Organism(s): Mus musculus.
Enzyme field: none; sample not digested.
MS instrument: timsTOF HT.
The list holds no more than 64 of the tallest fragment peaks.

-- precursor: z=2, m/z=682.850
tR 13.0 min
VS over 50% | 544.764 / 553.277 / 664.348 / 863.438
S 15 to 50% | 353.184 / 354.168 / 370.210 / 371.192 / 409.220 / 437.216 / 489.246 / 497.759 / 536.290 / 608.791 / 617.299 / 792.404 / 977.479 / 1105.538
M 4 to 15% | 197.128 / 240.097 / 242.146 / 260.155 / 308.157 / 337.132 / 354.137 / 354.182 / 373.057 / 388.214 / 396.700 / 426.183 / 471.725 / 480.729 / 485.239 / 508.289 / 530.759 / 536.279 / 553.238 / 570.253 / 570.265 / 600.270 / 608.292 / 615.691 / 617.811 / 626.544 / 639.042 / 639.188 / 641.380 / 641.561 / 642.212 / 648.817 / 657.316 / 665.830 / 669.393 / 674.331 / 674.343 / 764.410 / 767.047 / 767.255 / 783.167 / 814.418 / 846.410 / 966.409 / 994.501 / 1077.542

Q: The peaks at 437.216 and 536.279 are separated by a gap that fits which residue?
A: The match is valine (V): gap 99.063, residue mass 99.068.

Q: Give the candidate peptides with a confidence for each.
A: AEVHVQQANQQL (prob. 99%)

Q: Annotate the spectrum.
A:
| m/z | ion |
|---|---|
| 260.155 | y2 |
| 388.214 | y3 |
| 437.216 | b4 |
| 536.279 | b5 |
| 664.348 | b6 |
| 792.404 | b7 |
| 396.700 | b7^2+ |
| 863.438 | b8 |
| 977.479 | b9 |
| 489.246 | b9^2+ |
| 1105.538 | b10 |
| 553.277 | b10^2+ |
| 617.299 | b11^2+ |
| 370.210 | y3-18 |
| 371.192 | y3-17 |
| 485.239 | y4-17 |
| 846.410 | b8-17 |
| 480.729 | b9-17^2+ |
| 544.764 | b10-17^2+ |
| 608.292 | b11-18^2+ |
| 608.791 | b11-17^2+ |
| 409.220 | a4 |
| 508.289 | a5 |
| 764.410 | a7 |
| 1077.542 | a10 |
| 674.331 | precursor-17^2+ |

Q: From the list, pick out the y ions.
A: y2 and y3.

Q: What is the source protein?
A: Syntaxin-7 (Stx7, O70439), residues 213 to 224.

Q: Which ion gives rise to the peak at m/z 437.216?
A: m/z 437.216 is assigned as b4, that is, the first 4 residues (AEVH), charge 1+.